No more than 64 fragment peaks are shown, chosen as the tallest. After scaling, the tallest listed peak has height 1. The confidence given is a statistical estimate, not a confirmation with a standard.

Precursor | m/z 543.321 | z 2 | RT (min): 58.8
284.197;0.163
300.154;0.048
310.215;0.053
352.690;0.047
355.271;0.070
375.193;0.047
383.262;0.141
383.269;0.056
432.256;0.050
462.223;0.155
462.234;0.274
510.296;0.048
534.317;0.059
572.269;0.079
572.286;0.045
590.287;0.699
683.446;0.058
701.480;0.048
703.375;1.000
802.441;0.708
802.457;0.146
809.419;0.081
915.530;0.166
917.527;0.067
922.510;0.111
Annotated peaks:
284.197	b(3)+
355.271	a(4)+
375.193	y(3)+
383.262	b(4)+
462.234	y(4)+
534.317	precursor-H2O++
572.286	y(5)-H2O+
590.287	y(5)+
703.375	y(6)+
802.441	y(7)+
915.530	y(8)+
Candidate sequences:
  GLLVLQSEAR | high
Formula: C47H84N14O15
Calculated monoisotopic mass: 1084.6241 Da
Intensity explained: 76%
Bonds covered: 6 of 9
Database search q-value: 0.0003

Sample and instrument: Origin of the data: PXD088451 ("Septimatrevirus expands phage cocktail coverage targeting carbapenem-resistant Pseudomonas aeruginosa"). The protein sample was treated with trypsin for digestion. Analysis was carried out on timsTOF HT.